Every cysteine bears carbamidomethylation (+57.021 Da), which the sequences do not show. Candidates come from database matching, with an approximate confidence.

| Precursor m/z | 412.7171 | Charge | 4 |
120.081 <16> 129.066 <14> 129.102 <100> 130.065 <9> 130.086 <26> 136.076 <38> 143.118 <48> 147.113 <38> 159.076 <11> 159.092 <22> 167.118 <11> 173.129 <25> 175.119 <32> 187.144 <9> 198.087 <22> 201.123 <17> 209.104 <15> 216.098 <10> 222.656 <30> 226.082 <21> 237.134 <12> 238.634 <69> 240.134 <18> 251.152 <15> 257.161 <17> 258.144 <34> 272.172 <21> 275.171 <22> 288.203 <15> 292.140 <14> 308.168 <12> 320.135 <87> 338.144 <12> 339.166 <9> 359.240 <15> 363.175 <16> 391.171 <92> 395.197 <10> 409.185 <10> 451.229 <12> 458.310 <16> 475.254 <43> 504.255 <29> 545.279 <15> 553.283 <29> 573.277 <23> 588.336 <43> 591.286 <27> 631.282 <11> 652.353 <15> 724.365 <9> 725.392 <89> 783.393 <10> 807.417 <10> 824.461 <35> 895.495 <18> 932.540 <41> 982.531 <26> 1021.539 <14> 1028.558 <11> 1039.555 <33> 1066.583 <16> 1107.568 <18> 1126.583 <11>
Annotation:
147.113: y(1) +K
275.171: y(2) +Q
475.254: y(4) +AE
588.336: y(5) +L
725.392: y(6) +H
824.461: y(7) +V
895.495: y(8) +A
982.531: y(9) +S
1039.555: y(10) +G
1126.583: y(11) +S
338.144: b(3) +EAH
409.185: b(4) +A
129.102: y(1)-H2O
130.086: y(1)-NH3
257.161: y(2)-H2O
258.144: y(2)-NH3
1021.539: y(10)-H2O
320.135: b(3)-H2O
391.171: b(4)-H2O
504.255: b(5)-H2O
591.286: b(6)-H2O
159.076: internal-SA
173.129: internal-LS-CO
198.087: internal-GSA-H2O
201.123: internal-LS
209.104: internal-AH
216.098: internal-GSA
237.134: internal-VH
251.152: internal-HL
451.229: internal-HLAE
Match: EAHALSGSAVHLAEQK
ID confidence: 99%
Modified residues: none; Molecular formula: C70H114N22O24; Calculated mass: 1646.8376 Da; Share of listed intensity explained: 58%; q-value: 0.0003; Source protein: Argininosuccinate lyase (NEMVEDRAFT_v1g172052, A7SM51); Organism: Nematostella vectensis

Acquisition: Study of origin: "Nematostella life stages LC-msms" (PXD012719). The analysed material came from Nematostella vectensis. Digestion enzyme: trypsin. Instrument = Q Exactive. Note that fragments of known charge are reported as if singly charged.